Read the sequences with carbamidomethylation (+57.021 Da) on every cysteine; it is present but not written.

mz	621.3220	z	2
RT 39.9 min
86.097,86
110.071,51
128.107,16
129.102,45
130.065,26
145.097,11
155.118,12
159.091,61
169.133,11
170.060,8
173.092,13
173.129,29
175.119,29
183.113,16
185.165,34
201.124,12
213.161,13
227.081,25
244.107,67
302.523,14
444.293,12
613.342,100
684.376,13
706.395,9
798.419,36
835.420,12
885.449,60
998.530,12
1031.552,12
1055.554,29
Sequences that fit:
#1 WGLSNAPAAAQR [almost certain, 99%]
Chemical formula: C54H84N18O16
Theoretical neutral mass: 1240.6313 Da
Explained intensity: 63%
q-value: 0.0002
Order not fixed by the main ion series: P7-Q11
Peak assignments:
* 86.097 = immonium L/I
* 159.091 = immonium W
* 173.129 = int. LS-CO
* 175.119 = y1
* 183.113 = int. LS-H2O
* 201.124 = int. LS
* 244.107 = b2
* 613.342 = y6
* 684.376 = y7
* 798.419 = y8
* 885.449 = y9
* 998.530 = y10
* 1055.554 = y11

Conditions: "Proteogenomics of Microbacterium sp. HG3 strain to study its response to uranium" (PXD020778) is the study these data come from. Species sampled: Microbacterium sp. Cleaved with trypsin. Spectra from Q Exactive HF.